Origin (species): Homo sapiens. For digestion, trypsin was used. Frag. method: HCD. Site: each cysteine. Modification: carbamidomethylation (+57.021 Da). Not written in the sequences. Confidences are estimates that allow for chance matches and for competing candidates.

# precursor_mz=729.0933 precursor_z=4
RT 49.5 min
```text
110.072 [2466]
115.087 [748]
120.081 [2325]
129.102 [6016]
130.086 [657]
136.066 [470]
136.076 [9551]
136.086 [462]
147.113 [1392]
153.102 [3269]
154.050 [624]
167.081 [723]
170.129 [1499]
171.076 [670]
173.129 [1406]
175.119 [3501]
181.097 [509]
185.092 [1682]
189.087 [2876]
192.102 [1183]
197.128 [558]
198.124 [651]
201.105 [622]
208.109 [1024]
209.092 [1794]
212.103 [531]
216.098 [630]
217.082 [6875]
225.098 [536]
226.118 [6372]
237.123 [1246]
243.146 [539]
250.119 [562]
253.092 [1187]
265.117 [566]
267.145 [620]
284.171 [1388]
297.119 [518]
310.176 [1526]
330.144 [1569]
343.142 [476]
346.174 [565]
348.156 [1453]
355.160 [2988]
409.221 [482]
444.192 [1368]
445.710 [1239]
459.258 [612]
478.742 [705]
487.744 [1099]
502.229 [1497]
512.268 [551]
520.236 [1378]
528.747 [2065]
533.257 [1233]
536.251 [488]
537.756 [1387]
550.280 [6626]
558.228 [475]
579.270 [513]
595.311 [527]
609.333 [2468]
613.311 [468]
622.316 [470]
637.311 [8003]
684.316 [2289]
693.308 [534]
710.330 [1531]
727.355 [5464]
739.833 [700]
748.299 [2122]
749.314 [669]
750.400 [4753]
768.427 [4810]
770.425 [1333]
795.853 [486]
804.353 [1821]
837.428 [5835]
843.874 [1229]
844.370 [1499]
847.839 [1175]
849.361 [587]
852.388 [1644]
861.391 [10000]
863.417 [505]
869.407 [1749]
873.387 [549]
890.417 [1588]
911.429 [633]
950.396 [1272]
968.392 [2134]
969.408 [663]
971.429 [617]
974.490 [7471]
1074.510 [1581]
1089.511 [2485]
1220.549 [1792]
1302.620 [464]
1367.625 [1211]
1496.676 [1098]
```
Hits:
- [Acetyl]-KNPMTNYTTVPQEFMDHSISPFMR, probability 90%
Mods: acetylation on the N-terminus
Error: +5.0 ppm
Share of listed intensity explained: 56%
Bond coverage: 11 of 23
Source protein: Sulfotransferase 1A1 (SULT1A1, P50225)
Species: Homo sapiens
Neutral mass: 2912.344 Da
Residues whose order the peaks leave open: K1-V10, P11-Q12, P21-M23
Fragment annotation: 110.072 [immonium H]; 120.081 [immonium F]; 136.076 [immonium Y]; 167.081 [internal-SP-18]; 175.119 [y1]; 185.092 [internal-SP]; 197.128 [internal-VP]; 198.124 [internal-PQ-28]; 212.103 [internal-NP]; 216.098 [internal-TN]; 225.098 [internal-HS]; 226.118 [internal-PQ]; 237.123 [internal-YT-28]; 253.092 [internal-DH]; 265.117 [internal-YT]; 267.145 [b2-18]; 343.142 [internal-NPM]; 355.160 [internal-PQE]; 444.192 [internal-NPMT]; 478.742 [y8-18^2]; 487.744 [y8^2]; 502.229 [internal-PQEF]; 533.257 [y4-17]; 536.251 [y9-18^2]; 550.280 [y4]; 637.311 [y5]; 684.316 [y11^2]; 710.330 [b6-18]; 739.833 [y12-18^2]; 748.299 [internal-PQEFMD]; 750.400 [y6]; 804.353 [y13-17^2]; 837.428 [y7]; 852.388 [y14-18^2]; 861.391 [y14^2]; 873.387 [b7-18]; 974.490 [y8]; 1089.511 [y9]; 1220.549 [y10]; 1367.625 [y11]; 1496.676 [y12]